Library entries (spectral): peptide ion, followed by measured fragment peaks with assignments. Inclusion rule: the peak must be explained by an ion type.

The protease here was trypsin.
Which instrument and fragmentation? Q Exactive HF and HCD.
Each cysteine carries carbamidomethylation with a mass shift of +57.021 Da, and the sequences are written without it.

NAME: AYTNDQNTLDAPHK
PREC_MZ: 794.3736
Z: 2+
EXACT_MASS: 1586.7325
#mass/charge | Abund | label
381.225 | 100 | y3
136.076 | 99 | imm(Y)
207.112 | 91 | a2
452.259 | 53 | y4
895.454 | 35 | y8
235.108 | 33 | b2
567.290 | 31 | y5
284.171 | 29 | y2
235.118 | 25 | internal-PH
266.161 | 24 | y2-H2O
1138.536 | 19 | y10
680.371 | 19 | y6
331.124 | 19 | internal-TND
216.098 | 19 | internal-TN
781.428 | 17 | y7
147.113 | 16 | y1
244.092 | 13 | internal-DQ
1252.581 | 13 | y11
336.154 | 13 | b3
363.215 | 12 | y3-H2O
877.447 | 12 | y8-H2O
110.072 | 12 | imm(H)
1006.483 | 9 | y9-NH3
1235.577 | 9 | y11-NH3
318.142 | 8 | b3-H2O
130.087 | 8 | y1-NH3
677.329 | 8 | y12++
//
Confidence in the match: almost certain, 99%

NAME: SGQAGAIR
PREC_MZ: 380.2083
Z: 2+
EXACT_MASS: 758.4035
#mass/charge | Abund | label
487.299 | 100 | y5
101.071 | 85 | imm(Q)
416.261 | 83 | y4
175.119 | 78 | y1
145.061 | 49 | b2
117.066 | 32 | a2
288.203 | 26 | y2
273.119 | 23 | b3
598.330 | 23 | y6-NH3
158.092 | 20 | y1-NH3
242.150 | 19 | internal-GAI
615.356 | 13 | y6
200.102 | 11 | internal-AGA
112.087 | 11 | imm(R-NH3)
271.175 | 10 | y2-NH3
672.379 | 10 | y7
359.240 | 9 | y3
655.352 | 8 | y7-NH3
371.207 | 6 | prec-H2O++
399.236 | 6 | y4-NH3
245.125 | 4 | a3
157.109 | 4 | y1-H2O
256.092 | 4 | b3-NH3
//
Confidence in the match: almost certain, 99%

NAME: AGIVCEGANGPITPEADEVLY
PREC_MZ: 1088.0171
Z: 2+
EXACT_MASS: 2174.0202
#mass/charge | Abund | label
542.208 | 100 | internal-PEADE
413.166 | 100 | internal-PEAD
1240.597 | 52 | b13
298.139 | 48 | internal-PEA
295.165 | 41 | y2
641.277 | 38 | internal-PEADEV
1223.578 | 34 | b13-NH3
242.150 | 31 | b3
1139.549 | 29 | b12
929.411 | 25 | b10
1222.586 | 24 | b13-H2O
316.114 | 22 | internal-EAD
935.433 | 20 | y8
182.081 | 18 | y1
758.348 | 18 | b8
872.391 | 17 | b9
1122.526 | 16 | b12-NH3
341.217 | 15 | b4
912.387 | 15 | b10-NH3
344.145 | 14 | internal-DEV
630.289 | 11 | b6
102.055 | 10 | imm(E)
313.223 | 10 | a4
415.181 | 9 | internal-ADEV
911.408 | 9 | b10-H2O
328.149 | 8 | internal-TPE
687.311 | 8 | b7
1121.546 | 7 | b12-H2O
136.076 | 7 | imm(Y)
501.248 | 7 | b5
347.101 | 6 | internal-CEG
418.138 | 6 | internal-CEGA
1111.547 | 6 | a12
399.188 | 5 | internal-TPEA
1036.480 | 5 | y9
1466.680 | 4 | b15
298.103 | 4 | internal-EAD-H2O
602.298 | 4 | a6
312.190 | 4 | internal-PIT
389.148 | 4 | internal-VCE
369.213 | 4 | internal-GPIT
730.349 | 3 | a8
//
Confidence in the match: almost certain, 99%